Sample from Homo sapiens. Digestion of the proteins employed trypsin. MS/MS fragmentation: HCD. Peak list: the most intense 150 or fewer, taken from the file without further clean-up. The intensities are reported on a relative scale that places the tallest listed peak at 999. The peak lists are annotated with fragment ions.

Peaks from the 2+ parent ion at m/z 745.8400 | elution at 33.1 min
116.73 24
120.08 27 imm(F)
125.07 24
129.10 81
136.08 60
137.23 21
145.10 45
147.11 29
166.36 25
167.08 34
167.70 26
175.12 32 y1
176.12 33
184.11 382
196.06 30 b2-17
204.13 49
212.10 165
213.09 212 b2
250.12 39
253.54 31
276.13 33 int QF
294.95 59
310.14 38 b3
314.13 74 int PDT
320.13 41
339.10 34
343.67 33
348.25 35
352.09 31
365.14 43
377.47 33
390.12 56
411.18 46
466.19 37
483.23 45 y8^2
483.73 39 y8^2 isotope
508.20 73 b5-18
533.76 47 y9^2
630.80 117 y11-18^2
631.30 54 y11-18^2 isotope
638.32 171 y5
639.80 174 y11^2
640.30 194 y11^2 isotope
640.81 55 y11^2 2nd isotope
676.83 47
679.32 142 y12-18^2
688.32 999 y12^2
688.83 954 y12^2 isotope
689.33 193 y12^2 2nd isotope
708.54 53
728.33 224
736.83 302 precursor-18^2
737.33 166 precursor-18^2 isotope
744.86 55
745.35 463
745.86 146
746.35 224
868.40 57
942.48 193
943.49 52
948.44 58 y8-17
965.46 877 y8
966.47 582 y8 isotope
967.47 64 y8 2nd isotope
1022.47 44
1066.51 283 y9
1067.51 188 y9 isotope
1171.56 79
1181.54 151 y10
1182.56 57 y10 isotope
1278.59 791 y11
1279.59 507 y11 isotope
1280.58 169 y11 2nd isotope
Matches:
#1 N[Deamidated]PPDTPTESQFTR | 0.98
Molecular formula: C63H95N17O25
Monoisotopic mass: 1489.6685 Da
Cleavages seen: 7 of 12
Protein match: Arginyl-tRNA--protein transferase 1 (ATE1, O95260)
Position in protein: 305-317